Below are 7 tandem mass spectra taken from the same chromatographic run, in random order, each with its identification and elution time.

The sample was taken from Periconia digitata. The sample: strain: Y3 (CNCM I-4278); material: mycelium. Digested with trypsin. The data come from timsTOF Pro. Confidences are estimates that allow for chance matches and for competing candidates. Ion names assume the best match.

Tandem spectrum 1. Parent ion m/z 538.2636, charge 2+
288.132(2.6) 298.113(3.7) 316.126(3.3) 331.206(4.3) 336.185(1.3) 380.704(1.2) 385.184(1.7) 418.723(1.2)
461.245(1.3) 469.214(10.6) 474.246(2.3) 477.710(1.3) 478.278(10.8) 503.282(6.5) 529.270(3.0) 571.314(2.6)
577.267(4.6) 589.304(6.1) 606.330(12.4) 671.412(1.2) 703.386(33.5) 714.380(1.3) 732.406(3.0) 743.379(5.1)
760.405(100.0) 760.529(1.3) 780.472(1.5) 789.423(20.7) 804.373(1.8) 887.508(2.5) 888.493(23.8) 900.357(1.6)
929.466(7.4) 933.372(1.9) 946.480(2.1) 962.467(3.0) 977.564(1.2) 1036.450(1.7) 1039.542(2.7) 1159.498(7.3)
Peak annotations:
mz,ion
288.132,a2
298.113,b2-H2O
316.126,b2
331.206,y3
380.704,y7++
461.245,y4-NH3
469.214,internal-WGPQ
478.278,y4
529.270,internal-PQFGV
589.304,y5-NH3
606.330,y5
703.386,y6
743.379,y7-NH3
760.405,y7
946.480,y8
Candidate peptides:
  EWGPQFGVR: 0.99
RT (min): 26.7

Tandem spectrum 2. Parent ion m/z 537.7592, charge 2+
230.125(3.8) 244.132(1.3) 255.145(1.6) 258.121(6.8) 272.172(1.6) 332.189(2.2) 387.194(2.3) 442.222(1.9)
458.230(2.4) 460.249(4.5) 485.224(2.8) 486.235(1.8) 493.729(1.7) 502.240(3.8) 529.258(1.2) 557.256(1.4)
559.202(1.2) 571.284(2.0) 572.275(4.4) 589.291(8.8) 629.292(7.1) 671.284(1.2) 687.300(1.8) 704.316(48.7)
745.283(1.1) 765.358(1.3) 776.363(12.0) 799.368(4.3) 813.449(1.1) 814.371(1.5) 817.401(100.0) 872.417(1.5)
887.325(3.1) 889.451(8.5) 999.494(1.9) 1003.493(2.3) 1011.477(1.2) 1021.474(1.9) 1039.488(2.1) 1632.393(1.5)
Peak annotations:
mz,ion
230.125,a2
244.132,y2-NH3
258.121,b2
332.189,y3
460.249,y4
486.235,b4
493.729,y8-NH3++
502.240,y8++
529.258,prec-NH3++
571.284,y5-H2O
572.275,y5-NH3
589.291,y5
687.300,y6-NH3
704.316,y6
814.371,b7
817.401,y7
1003.493,y8
Candidate peptides:
  AWLDEQANK: 0.99
RT (min): 16.8

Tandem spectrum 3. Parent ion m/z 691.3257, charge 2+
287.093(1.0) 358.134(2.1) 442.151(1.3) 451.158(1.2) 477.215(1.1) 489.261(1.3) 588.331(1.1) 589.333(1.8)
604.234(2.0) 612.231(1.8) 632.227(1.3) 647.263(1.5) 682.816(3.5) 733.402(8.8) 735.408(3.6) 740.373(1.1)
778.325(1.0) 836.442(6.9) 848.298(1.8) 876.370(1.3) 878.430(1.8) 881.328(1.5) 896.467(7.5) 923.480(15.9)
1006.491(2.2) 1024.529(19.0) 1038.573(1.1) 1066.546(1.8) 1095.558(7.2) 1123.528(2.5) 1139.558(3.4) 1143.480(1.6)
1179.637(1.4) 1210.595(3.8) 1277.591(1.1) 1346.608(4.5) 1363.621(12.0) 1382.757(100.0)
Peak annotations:
mz,ion
287.093,b3
358.134,b4
442.151,b5-NH3
489.261,y5
588.331,y6
647.263,b7
682.816,prec-NH3++
735.408,y7
836.442,y8
876.370,b9-NH3
923.480,y9
1024.529,y10
1095.558,y11
1210.595,y12
Candidate peptides:
  NGDATSTFVVAGDK: 0.99
RT (min): 19.4

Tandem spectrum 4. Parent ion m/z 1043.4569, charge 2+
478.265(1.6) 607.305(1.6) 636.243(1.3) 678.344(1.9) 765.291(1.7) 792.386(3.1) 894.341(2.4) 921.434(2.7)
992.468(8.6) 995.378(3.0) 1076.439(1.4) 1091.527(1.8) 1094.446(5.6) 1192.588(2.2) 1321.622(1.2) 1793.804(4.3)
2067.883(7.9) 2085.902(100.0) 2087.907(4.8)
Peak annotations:
mz,ion
478.265,y4
607.305,y5
636.243,b5
678.344,y6
765.291,b6
792.386,y7
894.341,b7
921.434,y8
992.468,y9
995.378,b8
1076.439,b9-H2O
1091.527,y10
1094.446,b9
1192.588,y11
1321.622,y12
1793.804,y16
2085.902,prec
Candidate peptides:
  YELDDEETVAENAEIMSK: 0.99
RT (min): 30.9

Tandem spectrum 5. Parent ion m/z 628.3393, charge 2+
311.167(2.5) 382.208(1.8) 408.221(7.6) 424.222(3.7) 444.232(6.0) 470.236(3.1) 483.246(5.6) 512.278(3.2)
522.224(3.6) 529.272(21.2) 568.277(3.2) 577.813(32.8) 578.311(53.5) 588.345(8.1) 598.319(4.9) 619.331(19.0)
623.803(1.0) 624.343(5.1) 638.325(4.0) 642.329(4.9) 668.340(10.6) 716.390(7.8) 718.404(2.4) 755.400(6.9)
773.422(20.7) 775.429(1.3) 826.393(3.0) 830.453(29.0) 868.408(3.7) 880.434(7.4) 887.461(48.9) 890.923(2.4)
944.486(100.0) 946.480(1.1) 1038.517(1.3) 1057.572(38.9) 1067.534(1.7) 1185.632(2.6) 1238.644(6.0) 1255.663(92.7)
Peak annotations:
mz,ion
382.208,internal-PLGGG
408.221,b5-H2O
444.232,y11++
483.246,b6
577.813,y14++
588.345,y6
619.331,prec-H2O++
668.340,b9
716.390,y8
755.400,y9-H2O
773.422,y9
826.393,b11
830.453,y10
887.461,y11
944.486,y12
1057.572,y13
1255.663,prec
Candidate peptides:
  TPLGGGGGAASAALR: 0.99
RT (min): 17.0

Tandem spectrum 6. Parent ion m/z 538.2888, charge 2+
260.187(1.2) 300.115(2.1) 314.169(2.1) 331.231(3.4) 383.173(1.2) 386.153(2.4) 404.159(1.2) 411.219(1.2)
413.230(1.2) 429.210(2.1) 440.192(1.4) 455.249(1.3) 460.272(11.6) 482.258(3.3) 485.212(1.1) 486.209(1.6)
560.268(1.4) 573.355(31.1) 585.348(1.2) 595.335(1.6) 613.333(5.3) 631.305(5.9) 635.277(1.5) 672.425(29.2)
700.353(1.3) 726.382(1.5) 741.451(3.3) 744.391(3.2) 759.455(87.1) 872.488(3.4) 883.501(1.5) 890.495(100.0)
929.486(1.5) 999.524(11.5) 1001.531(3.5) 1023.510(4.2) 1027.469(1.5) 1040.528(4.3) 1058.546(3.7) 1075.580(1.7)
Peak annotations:
mz,ion
314.169,internal-LEA
331.231,y3
404.159,b4
460.272,y4
485.212,b5-H2O
573.355,y5
672.425,y6
741.451,y7-H2O
759.455,y7
872.488,y8-H2O
890.495,y8
1001.531,y9-NH3
1075.580,prec
Candidate peptides:
  GQMSVLEALK: 0.99
RT (min): 29.3

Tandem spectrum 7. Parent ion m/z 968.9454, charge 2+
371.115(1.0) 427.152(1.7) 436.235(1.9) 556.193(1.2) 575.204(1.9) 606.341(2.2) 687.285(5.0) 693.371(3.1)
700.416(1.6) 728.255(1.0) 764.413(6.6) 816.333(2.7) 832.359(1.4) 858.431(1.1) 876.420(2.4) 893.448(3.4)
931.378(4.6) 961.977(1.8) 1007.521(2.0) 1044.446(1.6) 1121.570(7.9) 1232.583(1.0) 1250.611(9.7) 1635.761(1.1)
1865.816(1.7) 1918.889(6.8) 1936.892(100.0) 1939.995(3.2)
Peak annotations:
mz,ion
371.115,b4-NH3
427.152,b5-H2O
436.235,y4
556.193,b6-H2O
606.341,y6
687.285,b7
693.371,y7
764.413,y8
816.333,b8
876.420,y17++
893.448,y9
931.378,b9
1044.446,b10
1121.570,y11
1232.583,y12-H2O
1250.611,y12
1936.892,prec
Candidate peptides:
  ANDSGEIEDLEASGLTSTK: 0.99
RT (min): 28.8